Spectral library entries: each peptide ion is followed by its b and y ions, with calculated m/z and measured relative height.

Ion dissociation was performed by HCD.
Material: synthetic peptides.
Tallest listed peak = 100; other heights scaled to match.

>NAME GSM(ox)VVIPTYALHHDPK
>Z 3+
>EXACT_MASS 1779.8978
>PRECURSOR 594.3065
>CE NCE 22
   peak_mz     height        ion
   244.166         57         y2
   292.096         30         b3
   391.165         22         b4
   490.233         19         b5
   589.801         49     y10^2+
   603.317         11         b6
   646.343         59     y11^2+
   695.878        100     y12^2+
   745.412         84     y13^2+
   769.377         22     b14^2+
   818.929         14     y14^2+
  1178.595          3        y10

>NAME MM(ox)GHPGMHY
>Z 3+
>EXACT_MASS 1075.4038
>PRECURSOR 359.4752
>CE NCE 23
   peak_mz     height        ion
   182.081         16         y1
   237.085          8      b4^2+
   279.083          4         b2
   302.631         72      y5^2+
   314.123          3      b6^2+
   319.140          6         y2
   336.105          1         b3
   371.160          8      y6^2+
   399.671         23      y7^2+
   448.172         10      b8^2+
   450.181          2         y3
   473.189        100      y8^2+
   507.202         10         y4
   604.255         40         y5
   627.238          4         b6
   741.314          2         y6
   758.278          5         b7
   798.335          1         y7

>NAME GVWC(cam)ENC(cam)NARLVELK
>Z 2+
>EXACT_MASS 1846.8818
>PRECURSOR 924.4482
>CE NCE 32
   peak_mz     height        ion
   147.113         44         y1
   157.097          8         b2
   260.197         67         y2
   343.176         21         b3
   389.239         33         y3
   488.308         14         y4
   503.207         10         b4
   601.392          9         y5
   608.827          3     y10^2+
   624.256         18     b10^2+
   632.250          3         b5
   673.348         11     y11^2+
   680.798         18     b11^2+
   730.332          9     b12^2+
   753.364         52     y12^2+
   757.493         12         y6
   794.853         12     b13^2+
   828.530         17         y7
   846.403        100     y13^2+
   851.395          4     b14^2+
   942.573         16         y8
  1102.604         22         y9
  1216.647         47        y10
  1247.504         14        b10
  1345.689         41        y11
  1360.589         11        b11
  1459.657         15        b12
  1505.720         30        y12
  1588.699         20        b13

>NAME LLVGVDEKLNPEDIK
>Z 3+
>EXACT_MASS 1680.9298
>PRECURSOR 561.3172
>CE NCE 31
   peak_mz     height        ion
   147.113         10         y1
   227.175         77         b2
   326.244          5         b3
   383.265          4         b4
   478.774          2      y8^2+
   482.334          2         b5
   543.295          5      y9^2+
   597.361          2         b6
   600.809         18     y10^2+
   601.319         12         y5
   650.343         12     y11^2+
   678.854         61     y12^2+
   726.403          7         b7
   728.388        100     y13^2+
   784.930         13     y14^2+
   828.446          1         y7
   956.541         15         y8
  1085.584          7         y9
  1200.611         16        y10
  1299.679          1        y11
  1356.701          4        y12

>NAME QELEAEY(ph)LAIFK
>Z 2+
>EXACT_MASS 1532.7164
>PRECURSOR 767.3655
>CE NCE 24
   peak_mz     height        ion
   147.113         28         y1
   258.108         37         b2
   294.181         50         y2
   371.193         13         b3
   478.302         11         y4
   582.273         10      y9^2+
   834.416         31         y6
   963.459         56         y7
  1034.496        100         y8
  1163.538         13         y9
  1276.622         41        y10

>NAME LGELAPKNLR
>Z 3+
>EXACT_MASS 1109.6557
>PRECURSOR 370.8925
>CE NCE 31
   peak_mz     height        ion
   171.113          6         b2
   175.119         19         y1
   265.674          1      y4^2+
   288.203          6         y2
   300.155         43         b3
   314.200         53      y5^2+
   349.719         25      y6^2+
   402.246         12         y3
   406.261         17      y7^2+
   470.782          5      y8^2+
   499.293         49      y9^2+
   530.341         10         y4
   627.394        100         y5
   698.431         31         y6
   811.515         12         y7

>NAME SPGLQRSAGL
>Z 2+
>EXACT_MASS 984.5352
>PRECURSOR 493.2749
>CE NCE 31
   peak_mz     height        ion
   132.102          7         y1
   185.092         16         b2
   189.123         10         y2
   242.114         20         b3
   320.182          2      b6^2+
   355.198          4         b4
   363.698          2      b7^2+
   399.217          2      b8^2+
   401.233          2      y8^2+
   427.728          3      b9^2+
   449.759         86      y9^2+
   503.294         10         y5
   631.352         42         y6
   639.357          2         b6
   726.389          2         b7
   744.436         20         y7
   797.426          5         b8
   801.458        100         y8
   854.448          6         b9
   898.510          6         y9

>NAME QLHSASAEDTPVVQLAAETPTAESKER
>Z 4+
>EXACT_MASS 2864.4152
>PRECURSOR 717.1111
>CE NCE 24
   peak_mz     height        ion
   459.238         17      y8^2+
   470.212         17      b9^2+
   509.762         13      y9^2+
   520.736         35     b10^2+
   543.953          9     y15^3+
   569.262          9     b11^2+
   574.283          9     y10^2+
   609.327        100     y17^3+
   609.802         39     y11^2+
   618.796         22     b12^2+
   643.009          9     y18^3+
   645.320         83     y12^2+
   668.331         13     b13^2+
   695.347          9         b7
   701.862         57     y13^2+
   732.360         13     b14^2+
   765.892         57     y14^2+
   788.902          9     b15^2+
   815.426         57     y15^2+
   824.390          9         b8
   864.960         17     y16^2+
   913.486         91     y17^2+
   917.469         22         y8
   939.417         13         b9
   964.010          4     y18^2+
  1018.516          9         y9
  1021.524          9     y19^2+
  1040.464         30        b10
  1218.596          4        y11
  1236.585          4        b12

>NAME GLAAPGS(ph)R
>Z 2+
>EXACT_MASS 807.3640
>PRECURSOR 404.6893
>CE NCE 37
   peak_mz     height        ion
   171.113        100         b2
   175.119         44         y1
   242.150         57         b3
   248.599         25      y4^2+
   496.192          8         y4

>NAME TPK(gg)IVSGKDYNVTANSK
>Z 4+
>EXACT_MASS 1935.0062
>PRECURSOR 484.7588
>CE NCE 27
   peak_mz     height        ion
   147.113          5         y1
   199.108          4         b2
   234.145          9         y2
   260.640          6      y5^2+
   277.668          3      b4^2+
   310.174          3      y6^2+
   327.203          5      b5^2+
   348.188         16         y3
   419.225         51         y4
   439.898          2     b11^3+
   441.246         12         b3
   472.921          1     b12^3+
   506.603          3     b13^3+
   520.273        100         y5
   520.790          2      b9^2+
   554.330         22         b4
   570.288          4     y10^2+
   598.799          8     y11^2+
   602.322         15     b10^2+
   612.327          5     y16^3+
   619.341         12         y6
   642.315         50     y12^2+
   653.398         10         b5
   659.344         38     b11^2+
   691.849         12     y13^2+
   708.878         10     b12^2+
   733.384          4         y7
   740.430          3         b6
   896.447          3         y8
  1011.474          5         y9

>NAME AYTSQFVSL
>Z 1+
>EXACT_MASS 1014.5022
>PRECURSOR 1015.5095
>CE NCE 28
   peak_mz     height        ion
   219.134         10         y2
   235.108         23         b2
   336.155         41         b3
   423.187         11         b4
   465.271          7         y4
   551.246         42         b5
   593.329          7         y5
   698.314        100         b6
   797.383         44         b7
   884.415         11         b8